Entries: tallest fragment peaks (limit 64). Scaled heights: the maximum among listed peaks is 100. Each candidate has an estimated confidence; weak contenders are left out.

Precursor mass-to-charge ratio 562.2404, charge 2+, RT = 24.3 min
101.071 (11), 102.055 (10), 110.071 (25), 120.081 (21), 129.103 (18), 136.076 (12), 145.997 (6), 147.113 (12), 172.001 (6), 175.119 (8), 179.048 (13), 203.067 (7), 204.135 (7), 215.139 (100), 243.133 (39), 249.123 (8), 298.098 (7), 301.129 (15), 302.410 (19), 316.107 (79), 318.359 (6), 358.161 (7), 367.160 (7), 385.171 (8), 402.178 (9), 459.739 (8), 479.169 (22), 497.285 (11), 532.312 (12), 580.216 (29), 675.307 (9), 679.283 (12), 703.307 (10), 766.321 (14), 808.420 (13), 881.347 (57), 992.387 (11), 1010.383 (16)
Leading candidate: LEDSVTYHC[+57.0215]
P(correct): 99%
PTMs: carbamidomethylation on C9 | Chemical formula: C47H70N12O18S | Share of listed intensity explained: 71% | Backbone bonds with an ion: 8 of 8 | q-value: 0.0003 | Measured neutral mass: 1122.466 Da | Peptide ends: one end was not made by the enzyme
Peaks accounted for: 102.06 (Imm-E) | 110.07 (Imm-H) | 136.08 (Imm-Y) | 179.05 (y1) | 203.07 (int. DS) | 215.14 (a2) | 243.13 (b2) | 298.10 (y2-H2O) | 301.13 (int. YH) | 316.11 (y2) | 358.16 (b3) | 402.18 (int. TYH) | 479.17 (y3) | 580.22 (y4) | 679.28 (y5) | 766.32 (y6) | 881.35 (y7) | 992.39 (y8-H2O) | 1010.38 (y8)

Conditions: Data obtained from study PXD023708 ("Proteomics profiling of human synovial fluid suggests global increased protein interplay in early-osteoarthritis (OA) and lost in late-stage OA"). Species of origin: Homo sapiens. Experimental condition: material: synovial fluid; clinical group: knee osteoarthritis. Digestion of the proteins employed trypsin. The mass spectrometer used was Q Exactive HF-X, with HCD as the fragmentation method.